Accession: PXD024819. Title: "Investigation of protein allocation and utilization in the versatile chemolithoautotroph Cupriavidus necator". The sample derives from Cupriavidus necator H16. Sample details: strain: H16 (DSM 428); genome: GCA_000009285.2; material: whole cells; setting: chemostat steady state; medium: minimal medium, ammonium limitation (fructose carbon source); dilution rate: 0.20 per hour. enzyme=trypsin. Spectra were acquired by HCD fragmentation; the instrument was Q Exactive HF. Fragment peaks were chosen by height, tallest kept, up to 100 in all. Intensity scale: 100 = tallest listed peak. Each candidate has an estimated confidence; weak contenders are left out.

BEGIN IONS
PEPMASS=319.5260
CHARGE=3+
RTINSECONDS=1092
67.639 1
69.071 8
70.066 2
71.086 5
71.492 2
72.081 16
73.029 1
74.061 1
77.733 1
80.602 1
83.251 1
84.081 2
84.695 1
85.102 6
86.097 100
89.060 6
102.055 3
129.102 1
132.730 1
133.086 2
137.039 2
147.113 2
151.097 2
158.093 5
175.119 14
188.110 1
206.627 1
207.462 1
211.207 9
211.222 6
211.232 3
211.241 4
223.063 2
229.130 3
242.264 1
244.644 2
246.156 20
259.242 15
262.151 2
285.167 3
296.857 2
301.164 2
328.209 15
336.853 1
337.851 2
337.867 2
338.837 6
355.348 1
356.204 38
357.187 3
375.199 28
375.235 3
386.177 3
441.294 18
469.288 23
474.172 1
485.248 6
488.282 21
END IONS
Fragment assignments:
  175.119 y1 +R
  246.156 y2 +A
  375.199 y3 +E
  488.282 y4 +I
  244.644 y4++
  285.167 b3 +RGA
  356.204 b4 +A
  469.288 b5 +I
  158.093 y1-NH3
  229.130 y2-NH3
  357.187 y3-H2O
  328.209 a4
  441.294 a5
  86.097 L/I immonium
  102.055 E immonium
Candidate: RGAAIIEAR
Confidence in the match: 0.99
Mass error: -0.1 ppm | Intensity explained: 67% | Protein: Malate dehydrogenase (mdh, Q0K8F5) | Taxon: Cupriavidus necator | Measured neutral mass: 955.556 Da | Order not fixed by the main ion series: R1-A3